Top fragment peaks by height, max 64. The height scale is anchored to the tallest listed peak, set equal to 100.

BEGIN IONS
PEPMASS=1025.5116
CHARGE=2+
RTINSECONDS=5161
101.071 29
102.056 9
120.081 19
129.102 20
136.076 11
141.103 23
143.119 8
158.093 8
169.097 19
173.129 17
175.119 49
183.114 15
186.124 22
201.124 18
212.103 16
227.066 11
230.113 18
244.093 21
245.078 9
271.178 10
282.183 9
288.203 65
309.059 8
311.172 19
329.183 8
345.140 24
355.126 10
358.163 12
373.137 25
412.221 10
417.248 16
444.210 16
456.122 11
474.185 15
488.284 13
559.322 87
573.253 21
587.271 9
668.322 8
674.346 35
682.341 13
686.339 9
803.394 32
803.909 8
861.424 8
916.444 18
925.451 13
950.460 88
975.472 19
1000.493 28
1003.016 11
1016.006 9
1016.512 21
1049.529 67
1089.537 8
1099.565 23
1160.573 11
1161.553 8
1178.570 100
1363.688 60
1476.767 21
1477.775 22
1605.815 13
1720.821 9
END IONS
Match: VTQDELK[+58.0055]EVFEDAAEIR (prob. 75%)
Ions assigned: y1 at 175.119; y2 at 288.203; y3 at 417.248; y4 at 488.284; y5 at 559.322; y6 at 674.346; y7 at 803.394; y8 at 950.460; y9 at 1049.529; y10 at 1178.570; y12 at 1477.775; y13^2+ at 803.909; y14^2+ at 861.424; y15^2+ at 925.451; b2 at 201.124; b3 at 329.183; b4 at 444.210; b5 at 573.253; b6 at 686.339; y1-NH3 at 158.093; y2-NH3 at 271.178; y10-H2O at 1160.573; y10-NH3 at 1161.553; y15-H2O^2+ at 916.444; b2-H2O at 183.114; b3-H2O at 311.172; b6-H2O at 668.322; a2 at 173.129; parent-H2O^2+ at 1016.512; int TQ-H2O at 212.103; int DE-H2O at 227.066; int TQ at 230.113; int QD at 244.093; int DE at 245.078; int TQD at 345.140; int QDE-H2O at 355.126; int DEL at 358.163; int QDE at 373.137; int TQDE at 474.185; immonium Q at 101.071; immonium E at 102.056; immonium F at 120.081

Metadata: Organisms in this study: Escherichia coli and Homo sapiens. Recorded for this sample: strain: HEK-293; material: cells; method: Q Exactive, data-dependent HCD, unlabeled. Proteins were proteolysed with trypsin. Ion dissociation was performed by HCD.